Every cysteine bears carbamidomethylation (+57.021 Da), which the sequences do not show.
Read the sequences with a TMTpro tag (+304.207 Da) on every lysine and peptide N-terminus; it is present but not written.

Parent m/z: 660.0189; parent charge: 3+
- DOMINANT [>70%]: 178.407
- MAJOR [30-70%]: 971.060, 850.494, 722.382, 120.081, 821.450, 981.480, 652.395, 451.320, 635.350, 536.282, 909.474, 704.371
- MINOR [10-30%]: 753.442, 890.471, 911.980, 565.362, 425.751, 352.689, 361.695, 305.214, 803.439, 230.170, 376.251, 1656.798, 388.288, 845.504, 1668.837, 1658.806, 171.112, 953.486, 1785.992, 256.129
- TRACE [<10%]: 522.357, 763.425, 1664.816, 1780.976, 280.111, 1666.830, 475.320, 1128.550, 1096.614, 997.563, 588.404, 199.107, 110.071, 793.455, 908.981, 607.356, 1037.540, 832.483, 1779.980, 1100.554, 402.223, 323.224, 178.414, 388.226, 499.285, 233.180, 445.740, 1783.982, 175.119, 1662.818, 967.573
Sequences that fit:
* ACVSVCFPTSNK (confidence 0.99)
Error: +2.0 ppm
Intensity explained: 52%
Bonds covered: 11 of 11
Protein match: E3 ubiquitin-protein ligase UBR5 (UBR5, O95071)
Location: 925-936
Organism: Homo sapiens
Peptide ends: one end was not made by the enzyme
Stretches of unproven order: none
What each peak is:
451.320  y1
565.362  y2
652.395  y3
753.442  y4
850.494  y5
425.751  y5++
997.563  y6
499.285  y6++
376.251  b1
536.282  b2
635.350  b3
722.382  b4
821.450  b5
981.480  b6
1128.550  b7
832.483  y5-H2O
704.371  b4-H2O
803.439  b5-H2O
607.356  a3
793.455  a5
953.486  a6
1100.554  a7
171.112  internal-PT-CO
199.107  internal-PT
120.081  immonium F
305.214  whole tag

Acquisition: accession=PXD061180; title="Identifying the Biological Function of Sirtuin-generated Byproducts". The sample material stems from Homo sapiens. Sample details: strain: HCT116; material: cell lysate; extract: soluble fraction after 48-58 °C heat gradient; multiplexed treatments: water control, O-acetyl-ADP-ribose, ADP-ribose, nicotinamide, NAD, AMP (1 mM each). Enzymatic digestion was performed using trypsin. Fragmentation was carried out by HCD, with Orbitrap Fusion Lumos as the instrument.